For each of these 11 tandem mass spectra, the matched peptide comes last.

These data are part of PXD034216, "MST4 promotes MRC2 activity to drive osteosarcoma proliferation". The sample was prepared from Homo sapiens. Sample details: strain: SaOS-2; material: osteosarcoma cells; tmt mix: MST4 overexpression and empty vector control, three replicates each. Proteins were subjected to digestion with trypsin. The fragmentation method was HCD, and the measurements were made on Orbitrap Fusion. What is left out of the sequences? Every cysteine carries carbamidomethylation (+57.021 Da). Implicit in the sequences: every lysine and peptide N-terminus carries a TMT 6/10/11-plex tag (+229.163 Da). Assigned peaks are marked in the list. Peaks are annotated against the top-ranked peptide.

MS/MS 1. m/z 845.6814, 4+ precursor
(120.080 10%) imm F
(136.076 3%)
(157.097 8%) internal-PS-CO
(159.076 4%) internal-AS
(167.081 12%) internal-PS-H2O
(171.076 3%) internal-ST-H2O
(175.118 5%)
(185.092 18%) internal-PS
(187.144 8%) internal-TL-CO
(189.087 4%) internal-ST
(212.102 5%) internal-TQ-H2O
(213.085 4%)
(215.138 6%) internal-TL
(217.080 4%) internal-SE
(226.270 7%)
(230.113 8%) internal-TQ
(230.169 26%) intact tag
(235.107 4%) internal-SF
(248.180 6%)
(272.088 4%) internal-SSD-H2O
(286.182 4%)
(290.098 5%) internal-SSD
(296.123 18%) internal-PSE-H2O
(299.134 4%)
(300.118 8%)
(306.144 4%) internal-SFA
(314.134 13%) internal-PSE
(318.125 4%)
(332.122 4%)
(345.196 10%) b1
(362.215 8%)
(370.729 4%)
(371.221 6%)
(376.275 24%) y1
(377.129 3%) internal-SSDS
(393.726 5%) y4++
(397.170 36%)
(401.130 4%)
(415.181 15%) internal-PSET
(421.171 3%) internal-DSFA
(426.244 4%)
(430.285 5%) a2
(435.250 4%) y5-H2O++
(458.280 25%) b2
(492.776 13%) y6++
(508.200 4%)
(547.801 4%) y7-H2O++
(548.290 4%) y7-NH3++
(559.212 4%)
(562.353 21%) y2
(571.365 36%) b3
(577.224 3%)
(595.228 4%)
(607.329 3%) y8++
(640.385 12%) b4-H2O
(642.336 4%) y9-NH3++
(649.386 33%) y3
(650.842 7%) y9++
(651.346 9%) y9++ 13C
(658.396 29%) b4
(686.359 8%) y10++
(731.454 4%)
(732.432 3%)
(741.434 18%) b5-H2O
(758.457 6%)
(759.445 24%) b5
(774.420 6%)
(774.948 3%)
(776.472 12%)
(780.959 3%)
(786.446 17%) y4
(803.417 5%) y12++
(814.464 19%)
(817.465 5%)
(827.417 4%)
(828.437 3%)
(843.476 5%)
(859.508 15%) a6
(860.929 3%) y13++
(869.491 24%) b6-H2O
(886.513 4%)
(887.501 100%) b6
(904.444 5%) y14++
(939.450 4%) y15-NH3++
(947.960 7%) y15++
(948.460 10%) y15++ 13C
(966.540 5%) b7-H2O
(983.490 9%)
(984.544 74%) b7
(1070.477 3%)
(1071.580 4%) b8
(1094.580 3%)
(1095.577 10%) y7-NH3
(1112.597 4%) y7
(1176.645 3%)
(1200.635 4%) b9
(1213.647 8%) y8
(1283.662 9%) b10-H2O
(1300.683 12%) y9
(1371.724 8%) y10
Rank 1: DLLSTQPSETLASSDSFASTQPTHSWK
P(correct): 99%
Elemental formula: C142[13C]8H233N35[15N]2O51
Monoisotopic mass: 3378.6985 Da
Bond coverage: 22 of 26
Species: Homo sapiens

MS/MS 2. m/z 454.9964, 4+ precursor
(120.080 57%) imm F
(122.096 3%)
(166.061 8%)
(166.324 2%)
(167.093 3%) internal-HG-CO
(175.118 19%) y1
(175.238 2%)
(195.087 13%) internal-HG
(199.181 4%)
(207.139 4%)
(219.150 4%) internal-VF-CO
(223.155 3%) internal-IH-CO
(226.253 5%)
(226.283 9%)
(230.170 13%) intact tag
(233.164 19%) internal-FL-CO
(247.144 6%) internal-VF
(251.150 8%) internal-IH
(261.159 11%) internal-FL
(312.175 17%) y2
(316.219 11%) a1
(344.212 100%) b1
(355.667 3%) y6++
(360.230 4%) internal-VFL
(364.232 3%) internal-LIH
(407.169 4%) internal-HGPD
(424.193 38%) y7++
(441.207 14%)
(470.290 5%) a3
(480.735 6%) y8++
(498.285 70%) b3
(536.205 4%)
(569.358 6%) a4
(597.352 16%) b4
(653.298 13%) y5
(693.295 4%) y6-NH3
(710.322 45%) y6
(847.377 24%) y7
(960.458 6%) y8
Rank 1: NPGVFLIHGPDEHR
P(correct): 99%
Elemental formula: C79[13C]4H126N23[15N]O22
Monoisotopic mass: 1815.9583 Da
Bond coverage: 9 of 13
Species: Homo sapiens

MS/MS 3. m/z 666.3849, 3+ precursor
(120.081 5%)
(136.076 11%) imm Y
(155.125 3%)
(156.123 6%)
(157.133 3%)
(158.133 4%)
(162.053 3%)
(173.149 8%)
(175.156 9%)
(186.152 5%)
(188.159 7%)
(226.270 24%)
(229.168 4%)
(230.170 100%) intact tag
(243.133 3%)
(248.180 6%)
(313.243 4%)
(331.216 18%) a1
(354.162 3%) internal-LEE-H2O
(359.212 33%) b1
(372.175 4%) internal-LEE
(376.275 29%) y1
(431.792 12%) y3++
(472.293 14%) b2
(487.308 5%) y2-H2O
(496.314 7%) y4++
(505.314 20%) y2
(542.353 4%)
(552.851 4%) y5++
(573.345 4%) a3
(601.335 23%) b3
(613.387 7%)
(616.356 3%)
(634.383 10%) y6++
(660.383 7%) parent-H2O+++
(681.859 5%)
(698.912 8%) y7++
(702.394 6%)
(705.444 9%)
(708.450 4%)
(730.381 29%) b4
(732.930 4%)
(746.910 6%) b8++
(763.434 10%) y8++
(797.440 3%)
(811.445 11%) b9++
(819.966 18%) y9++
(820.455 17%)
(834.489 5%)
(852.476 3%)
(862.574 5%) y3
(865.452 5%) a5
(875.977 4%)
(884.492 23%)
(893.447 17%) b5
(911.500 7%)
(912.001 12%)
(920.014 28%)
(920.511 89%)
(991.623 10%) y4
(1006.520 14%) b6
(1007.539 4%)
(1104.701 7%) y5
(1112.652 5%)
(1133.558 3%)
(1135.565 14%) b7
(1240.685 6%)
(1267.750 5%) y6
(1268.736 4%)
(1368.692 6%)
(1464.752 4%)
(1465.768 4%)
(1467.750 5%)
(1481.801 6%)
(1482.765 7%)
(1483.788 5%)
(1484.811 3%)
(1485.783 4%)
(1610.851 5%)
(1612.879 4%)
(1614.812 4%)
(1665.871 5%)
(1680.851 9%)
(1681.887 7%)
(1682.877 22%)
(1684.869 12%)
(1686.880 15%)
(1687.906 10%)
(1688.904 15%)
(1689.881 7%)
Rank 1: ELEEYLEKEK
P(correct): 99%
Elemental formula: C82[13C]12H152N15[15N]3O28
Monoisotopic mass: 1996.1337 Da
Bond coverage: 9 of 9
Species: Homo sapiens

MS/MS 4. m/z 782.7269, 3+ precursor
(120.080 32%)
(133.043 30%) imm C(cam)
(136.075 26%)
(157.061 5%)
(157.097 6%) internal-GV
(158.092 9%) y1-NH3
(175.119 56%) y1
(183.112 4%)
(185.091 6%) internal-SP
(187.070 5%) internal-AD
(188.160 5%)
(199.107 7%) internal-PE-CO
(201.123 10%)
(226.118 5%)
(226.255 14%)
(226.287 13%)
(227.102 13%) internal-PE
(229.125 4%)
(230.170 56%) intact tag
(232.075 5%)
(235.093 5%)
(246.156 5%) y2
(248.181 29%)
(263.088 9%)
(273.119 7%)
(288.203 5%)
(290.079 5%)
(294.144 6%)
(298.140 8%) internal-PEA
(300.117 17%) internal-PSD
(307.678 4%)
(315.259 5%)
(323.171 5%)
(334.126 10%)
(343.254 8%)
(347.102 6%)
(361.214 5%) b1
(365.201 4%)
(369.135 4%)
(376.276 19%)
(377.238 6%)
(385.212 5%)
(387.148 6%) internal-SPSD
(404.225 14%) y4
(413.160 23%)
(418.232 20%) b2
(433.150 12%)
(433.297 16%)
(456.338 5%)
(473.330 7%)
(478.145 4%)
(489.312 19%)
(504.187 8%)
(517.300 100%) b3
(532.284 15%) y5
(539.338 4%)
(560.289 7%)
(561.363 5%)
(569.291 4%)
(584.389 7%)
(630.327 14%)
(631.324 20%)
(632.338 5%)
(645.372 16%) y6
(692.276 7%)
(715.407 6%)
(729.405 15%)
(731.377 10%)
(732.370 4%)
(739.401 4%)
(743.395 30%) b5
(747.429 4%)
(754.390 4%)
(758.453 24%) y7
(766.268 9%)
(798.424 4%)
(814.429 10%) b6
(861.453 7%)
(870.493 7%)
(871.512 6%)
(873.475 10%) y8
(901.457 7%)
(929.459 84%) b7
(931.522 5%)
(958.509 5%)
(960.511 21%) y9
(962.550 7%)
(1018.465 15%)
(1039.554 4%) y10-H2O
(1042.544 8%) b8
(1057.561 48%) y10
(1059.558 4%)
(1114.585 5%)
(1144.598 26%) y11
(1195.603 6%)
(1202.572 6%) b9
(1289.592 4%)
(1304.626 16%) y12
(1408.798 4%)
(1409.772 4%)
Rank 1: MGVPEADLCSPSDLLQGTAR
P(correct): 99%
Elemental formula: C95[13C]4H165N26[15N]O34S2
Monoisotopic mass: 2345.1558 Da
Bond coverage: 17 of 19
Species: Homo sapiens

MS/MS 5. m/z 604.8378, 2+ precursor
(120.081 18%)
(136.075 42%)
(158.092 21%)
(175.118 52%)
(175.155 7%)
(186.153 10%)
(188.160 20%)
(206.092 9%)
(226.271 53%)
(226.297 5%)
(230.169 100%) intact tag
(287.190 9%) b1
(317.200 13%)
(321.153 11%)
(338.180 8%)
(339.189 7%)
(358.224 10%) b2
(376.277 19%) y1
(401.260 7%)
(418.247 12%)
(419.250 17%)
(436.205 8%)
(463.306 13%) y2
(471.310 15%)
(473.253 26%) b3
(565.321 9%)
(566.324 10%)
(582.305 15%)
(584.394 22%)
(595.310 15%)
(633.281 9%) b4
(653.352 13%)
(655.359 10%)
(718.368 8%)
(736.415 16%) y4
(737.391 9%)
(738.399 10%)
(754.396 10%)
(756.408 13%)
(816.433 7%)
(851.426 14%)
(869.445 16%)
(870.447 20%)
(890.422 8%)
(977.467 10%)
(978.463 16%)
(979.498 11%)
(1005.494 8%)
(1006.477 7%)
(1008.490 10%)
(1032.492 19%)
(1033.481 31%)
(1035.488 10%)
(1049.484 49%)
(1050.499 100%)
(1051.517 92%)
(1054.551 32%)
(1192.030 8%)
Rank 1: GADCLSK
P(correct): 90%
Elemental formula: C45[13C]8H91N11[15N]2O16S
Monoisotopic mass: 1207.6637 Da
Bond coverage: 6 of 6

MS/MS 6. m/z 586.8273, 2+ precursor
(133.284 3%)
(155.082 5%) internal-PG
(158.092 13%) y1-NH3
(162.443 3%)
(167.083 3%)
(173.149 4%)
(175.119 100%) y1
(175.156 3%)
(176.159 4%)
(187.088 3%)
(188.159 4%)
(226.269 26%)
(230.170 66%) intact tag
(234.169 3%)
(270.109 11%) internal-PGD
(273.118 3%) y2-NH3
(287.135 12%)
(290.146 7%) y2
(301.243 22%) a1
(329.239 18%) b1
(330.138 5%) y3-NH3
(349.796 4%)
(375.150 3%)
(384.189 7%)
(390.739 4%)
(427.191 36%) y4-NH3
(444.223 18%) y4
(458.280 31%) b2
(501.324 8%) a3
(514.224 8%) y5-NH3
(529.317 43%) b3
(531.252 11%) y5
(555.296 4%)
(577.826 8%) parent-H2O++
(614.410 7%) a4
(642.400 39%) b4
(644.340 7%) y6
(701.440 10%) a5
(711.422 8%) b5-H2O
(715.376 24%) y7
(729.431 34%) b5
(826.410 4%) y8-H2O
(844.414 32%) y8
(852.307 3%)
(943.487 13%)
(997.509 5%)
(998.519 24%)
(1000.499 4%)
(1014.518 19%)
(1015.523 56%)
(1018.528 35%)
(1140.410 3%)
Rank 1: VEALSPGDR
P(correct): 99%
Elemental formula: C47[13C]4H86N13[15N]O17
Monoisotopic mass: 1171.6400 Da
Bond coverage: 7 of 8
Species: Homo sapiens

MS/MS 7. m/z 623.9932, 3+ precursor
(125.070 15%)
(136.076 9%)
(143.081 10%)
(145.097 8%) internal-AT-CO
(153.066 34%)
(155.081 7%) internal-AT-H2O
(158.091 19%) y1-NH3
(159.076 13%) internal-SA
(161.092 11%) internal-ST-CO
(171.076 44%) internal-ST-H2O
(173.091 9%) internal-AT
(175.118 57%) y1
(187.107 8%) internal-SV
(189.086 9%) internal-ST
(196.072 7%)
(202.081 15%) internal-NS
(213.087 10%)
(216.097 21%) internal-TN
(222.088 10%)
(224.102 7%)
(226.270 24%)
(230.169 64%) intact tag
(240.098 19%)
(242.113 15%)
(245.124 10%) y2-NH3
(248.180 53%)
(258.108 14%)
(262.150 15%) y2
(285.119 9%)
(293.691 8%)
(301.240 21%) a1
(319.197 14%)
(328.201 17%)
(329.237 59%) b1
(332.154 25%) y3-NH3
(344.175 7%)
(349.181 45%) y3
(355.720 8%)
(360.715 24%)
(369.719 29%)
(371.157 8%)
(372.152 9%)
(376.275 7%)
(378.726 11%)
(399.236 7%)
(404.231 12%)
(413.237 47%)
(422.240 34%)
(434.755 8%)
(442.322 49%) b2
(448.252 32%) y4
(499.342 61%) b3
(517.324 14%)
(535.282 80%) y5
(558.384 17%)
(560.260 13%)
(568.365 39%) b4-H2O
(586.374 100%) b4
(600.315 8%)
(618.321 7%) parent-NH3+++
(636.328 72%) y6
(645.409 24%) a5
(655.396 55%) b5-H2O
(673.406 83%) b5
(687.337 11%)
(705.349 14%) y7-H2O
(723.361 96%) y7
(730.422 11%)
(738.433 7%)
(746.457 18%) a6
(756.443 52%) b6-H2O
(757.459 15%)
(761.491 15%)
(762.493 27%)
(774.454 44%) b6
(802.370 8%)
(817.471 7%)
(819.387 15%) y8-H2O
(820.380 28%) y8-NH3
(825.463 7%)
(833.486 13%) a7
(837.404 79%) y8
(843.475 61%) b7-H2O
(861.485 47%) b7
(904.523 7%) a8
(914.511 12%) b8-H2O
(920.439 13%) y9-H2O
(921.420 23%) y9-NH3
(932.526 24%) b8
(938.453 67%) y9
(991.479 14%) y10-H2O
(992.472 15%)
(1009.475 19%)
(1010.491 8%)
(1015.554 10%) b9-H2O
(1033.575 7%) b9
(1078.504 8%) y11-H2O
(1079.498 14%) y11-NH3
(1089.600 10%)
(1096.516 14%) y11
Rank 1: VLGSSTSATNSTSVSSR
P(correct): 99%
Elemental formula: C72[13C]4H133N22[15N]O31
Monoisotopic mass: 1868.9642 Da
Bond coverage: 16 of 16
Species: Homo sapiens

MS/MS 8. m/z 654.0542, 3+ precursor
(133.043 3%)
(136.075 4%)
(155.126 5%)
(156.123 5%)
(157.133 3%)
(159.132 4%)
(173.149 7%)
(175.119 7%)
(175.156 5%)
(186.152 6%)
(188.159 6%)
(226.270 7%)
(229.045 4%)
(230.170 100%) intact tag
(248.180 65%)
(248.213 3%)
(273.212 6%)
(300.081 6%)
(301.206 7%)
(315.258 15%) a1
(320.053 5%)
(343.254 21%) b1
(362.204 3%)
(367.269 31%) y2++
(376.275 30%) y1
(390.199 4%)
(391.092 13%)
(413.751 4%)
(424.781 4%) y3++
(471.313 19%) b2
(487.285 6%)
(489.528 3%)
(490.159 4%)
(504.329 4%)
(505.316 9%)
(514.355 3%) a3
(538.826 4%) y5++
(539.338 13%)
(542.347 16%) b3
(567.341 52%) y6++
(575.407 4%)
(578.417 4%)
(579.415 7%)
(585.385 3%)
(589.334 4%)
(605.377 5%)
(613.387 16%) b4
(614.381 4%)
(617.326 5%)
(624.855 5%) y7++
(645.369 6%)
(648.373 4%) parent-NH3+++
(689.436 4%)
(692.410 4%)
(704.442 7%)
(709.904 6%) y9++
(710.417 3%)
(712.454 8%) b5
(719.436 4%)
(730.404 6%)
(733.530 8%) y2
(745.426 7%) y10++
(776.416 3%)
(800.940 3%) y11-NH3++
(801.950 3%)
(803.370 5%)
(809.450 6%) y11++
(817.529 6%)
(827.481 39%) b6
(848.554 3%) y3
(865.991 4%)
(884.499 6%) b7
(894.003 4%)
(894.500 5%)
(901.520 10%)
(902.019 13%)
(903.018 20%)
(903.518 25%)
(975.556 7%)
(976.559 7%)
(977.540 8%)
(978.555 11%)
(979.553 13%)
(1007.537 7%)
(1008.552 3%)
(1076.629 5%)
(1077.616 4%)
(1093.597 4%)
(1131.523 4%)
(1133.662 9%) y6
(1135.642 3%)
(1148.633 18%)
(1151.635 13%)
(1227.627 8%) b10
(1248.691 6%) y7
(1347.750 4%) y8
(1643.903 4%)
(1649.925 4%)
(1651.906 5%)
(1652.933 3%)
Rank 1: LQAAVDGPMDKK
P(correct): 99%
Elemental formula: C78[13C]12H153N18[15N]3O24S
Monoisotopic mass: 1959.1432 Da
Bond coverage: 10 of 11
Species: Homo sapiens

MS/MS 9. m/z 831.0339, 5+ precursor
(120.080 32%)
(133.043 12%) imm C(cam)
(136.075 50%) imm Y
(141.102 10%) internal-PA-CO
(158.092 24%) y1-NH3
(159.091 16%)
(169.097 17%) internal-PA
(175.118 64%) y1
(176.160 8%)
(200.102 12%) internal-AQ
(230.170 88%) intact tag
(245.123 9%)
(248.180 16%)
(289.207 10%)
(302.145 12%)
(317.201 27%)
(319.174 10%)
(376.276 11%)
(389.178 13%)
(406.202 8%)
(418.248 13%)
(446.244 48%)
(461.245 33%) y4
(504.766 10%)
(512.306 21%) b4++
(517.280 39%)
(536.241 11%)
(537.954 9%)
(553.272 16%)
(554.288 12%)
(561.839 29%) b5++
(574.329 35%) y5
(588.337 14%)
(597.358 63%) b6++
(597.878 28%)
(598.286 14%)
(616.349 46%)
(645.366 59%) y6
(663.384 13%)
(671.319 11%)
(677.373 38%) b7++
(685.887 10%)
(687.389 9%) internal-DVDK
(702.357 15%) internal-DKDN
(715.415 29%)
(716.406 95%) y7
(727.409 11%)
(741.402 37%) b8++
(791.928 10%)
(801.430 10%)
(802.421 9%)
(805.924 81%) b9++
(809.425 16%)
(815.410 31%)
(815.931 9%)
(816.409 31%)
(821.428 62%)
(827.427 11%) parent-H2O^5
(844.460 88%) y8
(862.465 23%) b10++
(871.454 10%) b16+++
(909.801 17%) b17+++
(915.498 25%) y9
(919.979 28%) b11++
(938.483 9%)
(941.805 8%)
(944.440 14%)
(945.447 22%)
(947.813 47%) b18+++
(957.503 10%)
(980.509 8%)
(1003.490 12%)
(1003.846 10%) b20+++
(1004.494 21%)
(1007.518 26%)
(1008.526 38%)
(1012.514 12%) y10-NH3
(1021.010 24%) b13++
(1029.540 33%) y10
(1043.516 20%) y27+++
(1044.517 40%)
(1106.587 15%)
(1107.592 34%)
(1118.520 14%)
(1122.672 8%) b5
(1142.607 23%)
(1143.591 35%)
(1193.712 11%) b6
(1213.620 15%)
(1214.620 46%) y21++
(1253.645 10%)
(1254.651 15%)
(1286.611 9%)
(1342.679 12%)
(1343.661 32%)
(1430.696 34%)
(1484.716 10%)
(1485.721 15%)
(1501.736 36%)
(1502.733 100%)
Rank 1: KIYCVACQELDSDVDKDNPALNAQAALSQAR
P(correct): 99%
Elemental formula: C168[13C]12H295N46[15N]3O58S2
Monoisotopic mass: 4150.1396 Da
Bond coverage: 21 of 30
Species: Homo sapiens

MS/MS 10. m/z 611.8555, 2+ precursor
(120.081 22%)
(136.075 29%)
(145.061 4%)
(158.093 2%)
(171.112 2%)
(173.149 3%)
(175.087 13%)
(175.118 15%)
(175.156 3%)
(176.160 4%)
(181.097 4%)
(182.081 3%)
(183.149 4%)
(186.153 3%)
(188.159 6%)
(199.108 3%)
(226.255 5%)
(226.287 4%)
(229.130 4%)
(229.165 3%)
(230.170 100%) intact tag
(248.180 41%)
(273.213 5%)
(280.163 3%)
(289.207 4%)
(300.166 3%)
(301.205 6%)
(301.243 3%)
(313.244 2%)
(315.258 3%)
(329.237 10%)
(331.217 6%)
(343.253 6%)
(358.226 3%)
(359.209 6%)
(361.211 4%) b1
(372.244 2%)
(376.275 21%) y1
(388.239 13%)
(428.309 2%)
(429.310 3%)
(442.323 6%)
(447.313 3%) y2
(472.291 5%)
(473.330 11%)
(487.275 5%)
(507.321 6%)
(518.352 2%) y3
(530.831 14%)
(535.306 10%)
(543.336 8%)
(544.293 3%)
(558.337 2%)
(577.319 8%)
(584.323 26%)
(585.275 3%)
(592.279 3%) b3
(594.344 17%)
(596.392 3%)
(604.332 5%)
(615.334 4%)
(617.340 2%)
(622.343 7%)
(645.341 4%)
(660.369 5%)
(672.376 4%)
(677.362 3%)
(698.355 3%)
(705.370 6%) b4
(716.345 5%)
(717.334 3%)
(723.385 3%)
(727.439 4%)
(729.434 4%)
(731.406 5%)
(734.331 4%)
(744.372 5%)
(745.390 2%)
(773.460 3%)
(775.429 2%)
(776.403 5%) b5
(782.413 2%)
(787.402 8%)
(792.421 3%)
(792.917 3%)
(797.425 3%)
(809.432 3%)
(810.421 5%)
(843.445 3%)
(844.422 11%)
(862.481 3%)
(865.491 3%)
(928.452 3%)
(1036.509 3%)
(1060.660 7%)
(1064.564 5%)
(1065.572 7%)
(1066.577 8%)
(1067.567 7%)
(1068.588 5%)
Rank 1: MACLAAK
P(correct): 90%
Elemental formula: C47[13C]8H97N11[15N]2O13S2
Monoisotopic mass: 1221.6979 Da
Bond coverage: 5 of 6
Species: Homo sapiens

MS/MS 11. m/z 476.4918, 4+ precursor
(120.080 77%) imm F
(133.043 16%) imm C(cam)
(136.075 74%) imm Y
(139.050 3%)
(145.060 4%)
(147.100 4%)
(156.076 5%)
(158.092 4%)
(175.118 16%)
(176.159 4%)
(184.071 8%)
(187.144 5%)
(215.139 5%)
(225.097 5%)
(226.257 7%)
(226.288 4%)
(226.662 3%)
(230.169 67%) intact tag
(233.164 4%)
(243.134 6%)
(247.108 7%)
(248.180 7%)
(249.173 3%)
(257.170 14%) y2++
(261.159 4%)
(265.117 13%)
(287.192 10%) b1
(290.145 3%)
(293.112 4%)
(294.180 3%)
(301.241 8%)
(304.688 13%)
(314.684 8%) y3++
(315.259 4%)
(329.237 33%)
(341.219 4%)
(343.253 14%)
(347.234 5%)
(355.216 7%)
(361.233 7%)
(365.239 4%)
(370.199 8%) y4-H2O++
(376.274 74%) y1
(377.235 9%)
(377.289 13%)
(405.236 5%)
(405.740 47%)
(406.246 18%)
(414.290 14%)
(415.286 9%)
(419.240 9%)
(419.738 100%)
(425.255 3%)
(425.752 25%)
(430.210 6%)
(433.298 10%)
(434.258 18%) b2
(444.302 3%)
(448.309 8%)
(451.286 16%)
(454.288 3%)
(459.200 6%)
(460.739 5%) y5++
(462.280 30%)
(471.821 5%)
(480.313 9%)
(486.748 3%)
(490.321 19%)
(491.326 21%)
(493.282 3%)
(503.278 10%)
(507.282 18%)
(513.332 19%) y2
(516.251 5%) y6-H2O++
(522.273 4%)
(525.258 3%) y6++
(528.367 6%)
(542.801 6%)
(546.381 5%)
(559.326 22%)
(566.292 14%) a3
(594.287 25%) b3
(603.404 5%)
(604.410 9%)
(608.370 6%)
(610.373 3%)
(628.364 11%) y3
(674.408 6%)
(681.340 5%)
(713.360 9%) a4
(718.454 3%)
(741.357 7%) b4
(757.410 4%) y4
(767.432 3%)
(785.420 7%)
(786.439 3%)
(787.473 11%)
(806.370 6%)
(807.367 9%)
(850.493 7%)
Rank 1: GFCFLEYEDHK
P(correct): 99%
Elemental formula: C82[13C]8H129N17[15N]2O24S
Monoisotopic mass: 1901.9388 Da
Bond coverage: 10 of 10